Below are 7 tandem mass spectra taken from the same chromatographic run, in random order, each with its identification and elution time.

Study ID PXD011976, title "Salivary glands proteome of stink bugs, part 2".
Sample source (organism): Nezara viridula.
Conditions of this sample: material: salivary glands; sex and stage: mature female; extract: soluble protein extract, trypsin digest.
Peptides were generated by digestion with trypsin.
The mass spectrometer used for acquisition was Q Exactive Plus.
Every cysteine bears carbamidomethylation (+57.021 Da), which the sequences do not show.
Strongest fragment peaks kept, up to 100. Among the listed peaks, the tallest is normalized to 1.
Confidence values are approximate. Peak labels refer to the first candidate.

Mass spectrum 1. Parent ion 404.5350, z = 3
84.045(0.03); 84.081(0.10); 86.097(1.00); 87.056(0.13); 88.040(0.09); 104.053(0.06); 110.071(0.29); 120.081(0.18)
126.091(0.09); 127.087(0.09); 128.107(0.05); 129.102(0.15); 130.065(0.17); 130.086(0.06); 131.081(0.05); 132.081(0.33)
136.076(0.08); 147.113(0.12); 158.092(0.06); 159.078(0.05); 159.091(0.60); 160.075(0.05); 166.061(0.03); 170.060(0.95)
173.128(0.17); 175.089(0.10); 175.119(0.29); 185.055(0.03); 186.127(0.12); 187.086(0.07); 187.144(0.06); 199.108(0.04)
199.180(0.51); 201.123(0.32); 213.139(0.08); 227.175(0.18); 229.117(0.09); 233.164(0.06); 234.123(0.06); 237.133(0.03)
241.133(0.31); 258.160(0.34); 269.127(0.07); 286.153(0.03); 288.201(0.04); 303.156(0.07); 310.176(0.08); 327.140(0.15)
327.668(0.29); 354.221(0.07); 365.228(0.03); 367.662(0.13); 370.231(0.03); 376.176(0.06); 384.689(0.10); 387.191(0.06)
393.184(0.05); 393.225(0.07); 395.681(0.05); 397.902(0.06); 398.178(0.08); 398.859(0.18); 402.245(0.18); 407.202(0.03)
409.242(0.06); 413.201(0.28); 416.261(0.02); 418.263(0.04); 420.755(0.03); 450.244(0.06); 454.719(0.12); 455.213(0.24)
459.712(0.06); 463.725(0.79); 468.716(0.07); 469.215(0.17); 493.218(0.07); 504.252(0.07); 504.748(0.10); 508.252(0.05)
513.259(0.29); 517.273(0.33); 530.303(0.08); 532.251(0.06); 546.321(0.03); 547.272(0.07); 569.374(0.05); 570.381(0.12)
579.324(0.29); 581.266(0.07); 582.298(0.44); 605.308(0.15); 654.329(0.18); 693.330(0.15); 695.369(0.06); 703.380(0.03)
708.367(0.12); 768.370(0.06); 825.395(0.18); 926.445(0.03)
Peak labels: {"86.097": "immonium L/I", "463.725": "y(8) 2+", "159.091": "immonium W", "258.160": "a(2)", "517.273": "y(4)", "201.123": "int VT", "110.071": "immonium H", "327.668": "y(5) 2+", "175.119": "y(1)", "513.259": "y(9) 2+", "413.201": "y(7) 2+", "455.213": "y(8)-NH3 2+", "402.245": "y(3)", "654.329": "y(5)", "398.859": "precursor-NH3 3+", "825.395": "y(7)", "173.128": "int VT-CO", "87.056": "immonium N", "454.719": "y(8)-H2O 2+", "384.689": "y(6) 2+", "504.748": "y(9)-NH3 2+", "88.040": "immonium D", "504.252": "y(9)-H2O 2+", "158.092": "y(1)-NH3", "376.176": "y(6)-NH3 2+", "768.370": "y(6)", "159.078": "int TG", "131.081": "int TG-CO", "288.201": "y(2)", "926.445": "y(8)", "286.153": "b(2)"}
Suggested sequence: WVTGNHDNLR (0.99)
tR = 17.3 min

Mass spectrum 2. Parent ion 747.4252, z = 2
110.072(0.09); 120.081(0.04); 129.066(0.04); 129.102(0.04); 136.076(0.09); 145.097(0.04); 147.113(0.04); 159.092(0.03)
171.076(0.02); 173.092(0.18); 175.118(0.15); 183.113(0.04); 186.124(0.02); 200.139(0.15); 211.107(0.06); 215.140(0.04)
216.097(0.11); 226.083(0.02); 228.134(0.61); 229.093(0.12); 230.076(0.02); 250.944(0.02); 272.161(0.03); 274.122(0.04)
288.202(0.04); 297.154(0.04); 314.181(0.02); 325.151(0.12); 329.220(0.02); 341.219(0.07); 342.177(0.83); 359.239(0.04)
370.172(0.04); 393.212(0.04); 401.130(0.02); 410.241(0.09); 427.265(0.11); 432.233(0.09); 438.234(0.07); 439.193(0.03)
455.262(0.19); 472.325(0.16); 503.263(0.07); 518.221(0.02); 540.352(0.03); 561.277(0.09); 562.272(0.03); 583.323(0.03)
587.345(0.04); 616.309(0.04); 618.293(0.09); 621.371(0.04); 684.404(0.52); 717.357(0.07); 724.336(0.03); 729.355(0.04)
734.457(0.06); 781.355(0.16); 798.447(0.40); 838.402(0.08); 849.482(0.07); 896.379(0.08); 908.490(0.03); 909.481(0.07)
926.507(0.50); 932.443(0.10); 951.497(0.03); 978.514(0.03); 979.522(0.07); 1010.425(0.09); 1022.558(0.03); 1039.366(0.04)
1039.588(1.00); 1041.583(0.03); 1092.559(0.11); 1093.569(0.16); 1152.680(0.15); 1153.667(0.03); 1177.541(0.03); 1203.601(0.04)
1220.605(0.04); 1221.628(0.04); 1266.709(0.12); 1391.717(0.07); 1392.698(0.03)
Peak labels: {"1039.588": "y(9)", "342.177": "b(3)", "228.134": "b(2)", "684.404": "y(6)", "926.507": "y(8)", "798.447": "y(7)", "455.262": "b(4)", "472.325": "y(4)", "175.118": "y(1)", "200.139": "a(2)", "1152.680": "y(10)", "1266.709": "y(11)", "229.093": "int NN", "325.151": "b(3)-NH3", "427.265": "a(4)", "438.234": "b(4)-NH3", "341.219": "int NIL", "909.481": "y(8)-NH3", "211.107": "b(2)-NH3", "359.239": "y(3)", "288.202": "y(2)", "587.345": "y(5)", "908.490": "y(8)-H2O", "1022.558": "y(9)-NH3", "314.181": "a(3)"}
Suggested sequence: INNILQNPDLALR (0.99)
tR = 39.8 min

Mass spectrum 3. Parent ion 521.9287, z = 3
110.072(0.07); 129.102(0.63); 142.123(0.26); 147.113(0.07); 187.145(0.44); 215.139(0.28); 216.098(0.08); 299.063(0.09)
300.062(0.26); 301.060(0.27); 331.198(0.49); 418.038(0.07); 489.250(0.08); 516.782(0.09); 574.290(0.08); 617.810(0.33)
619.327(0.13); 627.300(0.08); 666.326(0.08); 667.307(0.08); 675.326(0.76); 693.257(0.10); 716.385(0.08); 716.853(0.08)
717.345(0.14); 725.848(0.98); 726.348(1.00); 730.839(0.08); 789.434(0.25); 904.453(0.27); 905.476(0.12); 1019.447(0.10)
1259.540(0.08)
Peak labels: {"726.348": "y(13) 2+ M+1", "725.848": "y(13) 2+", "675.326": "y(12) 2+", "129.102": "y(1)-H2O", "331.198": "y(3)", "187.145": "a(2)", "617.810": "y(11) 2+", "215.139": "b(2)", "904.453": "y(8)", "789.434": "y(7)", "717.345": "y(13)-NH3 2+", "619.327": "y(5)", "516.782": "y(9) 2+", "666.326": "y(12)-H2O 2+", "574.290": "y(10) 2+", "716.853": "y(13)-H2O 2+", "147.113": "y(1)"}
Suggested sequence: ITDSDKN[Deamidated]GICKPSK (0.99)
tR = 12.2 min

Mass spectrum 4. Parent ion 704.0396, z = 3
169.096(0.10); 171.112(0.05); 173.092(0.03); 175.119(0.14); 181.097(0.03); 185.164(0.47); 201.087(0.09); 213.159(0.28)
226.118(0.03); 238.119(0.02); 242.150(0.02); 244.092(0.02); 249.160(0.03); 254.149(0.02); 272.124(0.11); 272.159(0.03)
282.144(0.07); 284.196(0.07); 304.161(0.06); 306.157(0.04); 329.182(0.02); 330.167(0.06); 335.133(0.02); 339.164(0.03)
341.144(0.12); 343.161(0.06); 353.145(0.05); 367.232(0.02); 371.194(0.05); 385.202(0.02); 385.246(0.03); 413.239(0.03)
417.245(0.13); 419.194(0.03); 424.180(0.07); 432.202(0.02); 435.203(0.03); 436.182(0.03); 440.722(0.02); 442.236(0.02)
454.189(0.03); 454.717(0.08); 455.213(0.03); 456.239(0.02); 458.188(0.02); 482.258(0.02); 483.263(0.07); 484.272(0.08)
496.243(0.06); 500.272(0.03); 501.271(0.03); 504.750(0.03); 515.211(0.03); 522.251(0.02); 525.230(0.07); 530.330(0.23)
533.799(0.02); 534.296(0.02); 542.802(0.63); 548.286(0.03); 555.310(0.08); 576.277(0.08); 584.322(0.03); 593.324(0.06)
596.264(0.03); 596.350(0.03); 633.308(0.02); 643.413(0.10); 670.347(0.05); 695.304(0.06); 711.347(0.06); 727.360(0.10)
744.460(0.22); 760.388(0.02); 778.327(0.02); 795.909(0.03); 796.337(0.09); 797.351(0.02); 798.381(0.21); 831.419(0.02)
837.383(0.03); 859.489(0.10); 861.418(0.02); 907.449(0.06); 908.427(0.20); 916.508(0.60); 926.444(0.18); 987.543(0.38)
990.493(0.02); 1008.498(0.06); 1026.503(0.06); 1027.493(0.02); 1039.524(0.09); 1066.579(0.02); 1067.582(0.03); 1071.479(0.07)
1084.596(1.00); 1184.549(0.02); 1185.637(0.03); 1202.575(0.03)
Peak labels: {"1084.596": "y(10)", "542.802": "y(10) 2+", "916.508": "y(8)", "185.164": "a(2)", "987.543": "y(9)", "213.159": "b(2)", "530.330": "y(4)", "744.460": "y(6)", "908.427": "b(10)-NH3", "175.119": "y(1)", "417.245": "y(3)", "341.144": "int AN[Deamidated]GP", "272.124": "int AEA", "643.413": "y(5)", "859.489": "y(7)", "169.096": "int PA", "727.360": "b(8)", "201.087": "int AE", "555.310": "b(6)", "484.272": "b(5)", "284.196": "b(3)", "593.324": "y(11) 2+", "907.449": "b(10)-H2O", "1008.498": "b(11)-H2O", "1026.503": "b(11)", "330.167": "int DTI", "343.161": "int AEAA", "304.161": "y(2)", "171.112": "int VA", "371.194": "int VAEA", "1185.637": "y(11)", "226.118": "int PAG", "413.239": "b(4)", "584.322": "y(11)-H2O 2+", "173.092": "int AE-CO", "1067.582": "y(10)-H2O M+1", "385.246": "a(4)", "534.296": "y(10)-H2O 2+ M+1", "533.799": "y(10)-H2O 2+", "244.092": "int AN[Deamidated]G", "1066.579": "y(10)-H2O", "990.493": "y(20)-NH3 2+"}
Suggested sequence: IVAEAAN[Deamidated]GPTTPAGDTILLER (0.99)
tR = 37.1 min

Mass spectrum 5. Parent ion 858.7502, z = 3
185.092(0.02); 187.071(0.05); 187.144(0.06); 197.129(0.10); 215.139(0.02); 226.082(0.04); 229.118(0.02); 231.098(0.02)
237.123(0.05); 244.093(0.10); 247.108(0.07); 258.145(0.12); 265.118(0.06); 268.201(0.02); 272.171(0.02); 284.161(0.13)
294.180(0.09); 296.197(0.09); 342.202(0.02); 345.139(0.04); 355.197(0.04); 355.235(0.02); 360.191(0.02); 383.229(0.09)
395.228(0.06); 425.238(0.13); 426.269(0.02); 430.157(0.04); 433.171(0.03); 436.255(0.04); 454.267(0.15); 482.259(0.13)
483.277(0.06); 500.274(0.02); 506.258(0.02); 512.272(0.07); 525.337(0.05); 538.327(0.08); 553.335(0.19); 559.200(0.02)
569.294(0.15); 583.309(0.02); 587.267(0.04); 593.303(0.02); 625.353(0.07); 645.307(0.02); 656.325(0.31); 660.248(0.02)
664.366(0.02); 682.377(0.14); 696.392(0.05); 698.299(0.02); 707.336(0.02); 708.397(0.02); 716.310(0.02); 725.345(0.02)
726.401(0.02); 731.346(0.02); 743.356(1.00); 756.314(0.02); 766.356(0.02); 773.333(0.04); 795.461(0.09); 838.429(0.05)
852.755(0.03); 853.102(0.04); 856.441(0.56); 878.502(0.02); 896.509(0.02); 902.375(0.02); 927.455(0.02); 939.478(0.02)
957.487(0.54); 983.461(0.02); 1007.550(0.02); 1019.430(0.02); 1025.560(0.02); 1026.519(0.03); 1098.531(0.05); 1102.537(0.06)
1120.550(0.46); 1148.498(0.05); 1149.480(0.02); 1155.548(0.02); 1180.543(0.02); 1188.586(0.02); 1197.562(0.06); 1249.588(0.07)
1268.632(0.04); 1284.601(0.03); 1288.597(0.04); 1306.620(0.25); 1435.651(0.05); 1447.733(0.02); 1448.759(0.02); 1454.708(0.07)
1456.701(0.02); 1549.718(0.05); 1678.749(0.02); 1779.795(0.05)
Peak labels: {"743.356": "y(7)", "856.441": "y(8)", "957.487": "y(9)", "1120.550": "y(10)", "656.325": "y(6)", "1306.620": "y(12)", "553.335": "b(6)", "569.294": "y(5)", "454.267": "b(5)", "682.377": "b(7)", "284.161": "int VSP", "482.259": "y(4)", "425.238": "int PVVE", "258.145": "b(3)", "197.129": "int PV", "244.093": "int EN", "383.229": "int VSPV", "296.197": "int PVV", "294.180": "y(2)", "795.461": "b(8)", "538.327": "int PVVEL", "1249.588": "y(11)", "1454.708": "b(14)", "247.108": "int YT-H2O", "395.228": "y(3)", "265.118": "int YT", "187.144": "int LT-CO", "1102.537": "y(10)-H2O", "237.123": "int YT-CO", "187.071": "int EG", "1435.651": "y(13)", "525.337": "a(6)", "838.429": "y(8)-H2O", "1549.718": "y(14)", "1779.795": "y(16)", "355.197": "b(4)", "226.082": "int EN-H2O", "1268.632": "b(12)", "345.139": "int TEN", "430.157": "int ENEG", "436.255": "b(5)-H2O", "1288.597": "y(12)-H2O", "852.755": "precursor-H2O 3+", "185.092": "int SP", "426.269": "a(5)", "896.509": "b(9)", "725.345": "y(7)-H2O", "939.478": "y(9)-H2O", "231.098": "int TE", "342.202": "int VEL", "878.502": "b(9)-H2O", "215.139": "int LT", "1007.550": "b(10)-H2O", "1678.749": "y(15)", "229.118": "int VE", "766.356": "y(14)-H2O 2+", "1025.560": "b(10)", "664.366": "b(7)-H2O"}
Suggested sequence: AVSPVVELTENEGEYTLSSSSTFK (0.99)
tR = 46.5 min

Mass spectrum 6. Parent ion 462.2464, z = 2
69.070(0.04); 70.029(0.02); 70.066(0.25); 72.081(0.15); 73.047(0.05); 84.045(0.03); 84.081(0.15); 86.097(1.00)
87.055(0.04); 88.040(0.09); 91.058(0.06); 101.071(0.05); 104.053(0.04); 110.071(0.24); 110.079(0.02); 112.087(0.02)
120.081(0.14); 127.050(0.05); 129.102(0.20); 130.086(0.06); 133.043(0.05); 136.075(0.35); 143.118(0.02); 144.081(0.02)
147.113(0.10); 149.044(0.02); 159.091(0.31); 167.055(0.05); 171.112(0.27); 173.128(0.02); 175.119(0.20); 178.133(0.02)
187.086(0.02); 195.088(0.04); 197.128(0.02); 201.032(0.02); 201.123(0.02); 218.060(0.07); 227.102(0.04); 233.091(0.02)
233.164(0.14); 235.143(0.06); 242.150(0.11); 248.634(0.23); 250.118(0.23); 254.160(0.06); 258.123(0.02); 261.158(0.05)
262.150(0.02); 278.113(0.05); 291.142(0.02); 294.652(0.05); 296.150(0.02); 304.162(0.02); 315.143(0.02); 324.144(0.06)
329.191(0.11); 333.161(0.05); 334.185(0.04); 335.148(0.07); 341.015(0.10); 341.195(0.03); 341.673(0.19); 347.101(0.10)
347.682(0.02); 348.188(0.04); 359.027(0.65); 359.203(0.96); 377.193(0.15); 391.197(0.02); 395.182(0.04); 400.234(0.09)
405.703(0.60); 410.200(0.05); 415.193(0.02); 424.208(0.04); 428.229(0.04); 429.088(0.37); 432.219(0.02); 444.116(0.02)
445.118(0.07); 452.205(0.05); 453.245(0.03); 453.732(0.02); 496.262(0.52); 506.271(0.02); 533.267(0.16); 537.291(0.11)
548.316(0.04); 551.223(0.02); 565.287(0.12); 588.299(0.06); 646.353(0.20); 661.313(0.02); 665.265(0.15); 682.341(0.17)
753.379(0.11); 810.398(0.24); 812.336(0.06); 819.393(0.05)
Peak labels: {"86.097": "immonium L/I", "359.203": "y(3)", "405.703": "y(7) 2+", "496.262": "y(4)", "159.091": "immonium W", "171.112": "b(2)", "70.066": "immonium P", "810.398": "y(7)", "110.071": "immonium H", "248.634": "y(4) 2+", "175.119": "y(1)", "341.673": "y(5) 2+", "682.341": "y(5)", "377.193": "y(6) 2+", "565.287": "b(5)", "753.379": "y(6)", "242.150": "b(3)", "537.291": "a(5)", "400.234": "a(4)", "324.144": "int WH", "333.161": "y(5)-NH3 2+", "452.205": "int GAWH", "428.229": "b(4)", "395.182": "int AWH", "453.245": "precursor-H2O 2+", "341.195": "y(3)-H2O", "143.118": "a(2)", "258.123": "int AW", "262.150": "y(2)", "112.087": "immonium R-NH3", "315.143": "int GAW", "296.150": "int WH-CO", "453.732": "precursor-NH3 2+"}
Suggested sequence: IGAWHPSR (0.99)
tR = 16.9 min

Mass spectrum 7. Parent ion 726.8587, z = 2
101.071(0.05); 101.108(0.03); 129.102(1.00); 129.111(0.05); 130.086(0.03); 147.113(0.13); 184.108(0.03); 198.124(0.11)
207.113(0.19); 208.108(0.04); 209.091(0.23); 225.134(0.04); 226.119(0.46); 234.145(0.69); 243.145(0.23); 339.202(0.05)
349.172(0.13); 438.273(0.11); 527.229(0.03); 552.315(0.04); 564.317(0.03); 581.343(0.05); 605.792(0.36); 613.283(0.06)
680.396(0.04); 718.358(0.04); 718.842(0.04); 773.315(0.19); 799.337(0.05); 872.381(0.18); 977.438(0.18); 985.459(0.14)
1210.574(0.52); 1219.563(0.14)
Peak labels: {"129.102": "y(1)-H2O", "234.145": "y(2)", "1210.574": "y(10)", "226.119": "b(2)-NH3", "605.792": "y(10) 2+", "243.145": "b(2)", "773.315": "y(6)", "872.381": "y(7)", "985.459": "y(8)", "147.113": "y(1)", "349.172": "y(3)", "438.273": "int PQIV", "613.283": "y(5)", "339.202": "int PQI", "101.071": "immonium Q", "581.343": "b(5)", "225.134": "b(2)-H2O", "130.086": "y(1)-NH3", "564.317": "b(5)-NH3", "101.108": "a(1)"}
Suggested sequence: KNPQIVCYTN[Deamidated]SK (0.99)
tR = 17.5 min